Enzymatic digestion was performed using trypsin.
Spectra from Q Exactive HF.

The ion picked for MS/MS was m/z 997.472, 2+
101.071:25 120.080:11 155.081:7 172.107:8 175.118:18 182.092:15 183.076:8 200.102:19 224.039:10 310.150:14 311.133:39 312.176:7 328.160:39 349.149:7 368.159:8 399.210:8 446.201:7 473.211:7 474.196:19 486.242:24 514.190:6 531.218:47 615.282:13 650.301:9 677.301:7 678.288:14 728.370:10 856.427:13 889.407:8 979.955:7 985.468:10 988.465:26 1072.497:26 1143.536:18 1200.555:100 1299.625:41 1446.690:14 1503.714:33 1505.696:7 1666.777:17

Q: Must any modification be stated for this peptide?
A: No, none.

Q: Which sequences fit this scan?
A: {"QAQYGFVGASEQLESSHR": "secure"}

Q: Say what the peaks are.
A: 101.071 (a1) | 120.080 (F immonium) | 172.107 (a2) | 175.118 (y1) | 182.092 (b2-H2O) | 183.076 (b2-NH3) | 200.102 (b2) | 310.150 (b3-H2O) | 311.133 (b3-NH3) | 312.176 (y2) | 328.160 (b3) | 349.149 (internal QYG) | 368.159 (internal YGF) | 399.210 (y3) | 473.211 (b4-H2O) | 474.196 (b4-NH3) | 486.242 (y4) | 531.218 (b5-NH3) | 615.282 (y5) | 677.301 (b6-H2O) | 678.288 (b6-NH3) | 728.370 (y6) | 856.427 (y7) | 889.407 (y16-NH3^2+) | 985.468 (y8) | 988.465 (precursor-H2O^2+) | 1072.497 (y9) | 1143.536 (y10) | 1200.555 (y11) | 1299.625 (y12) | 1446.690 (y13) | 1503.714 (y14) | 1666.777 (y15)

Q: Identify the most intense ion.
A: m/z 1200.555 is identified as y11, representing the last 11 residues (GASEQLESSHR), charge 1+.

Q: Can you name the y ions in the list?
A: y1, y2, y3, y4, y5, y6, y7, y8, y9, y10, y11, y12, y13, y14 and y15.

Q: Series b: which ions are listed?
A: b2 and b3.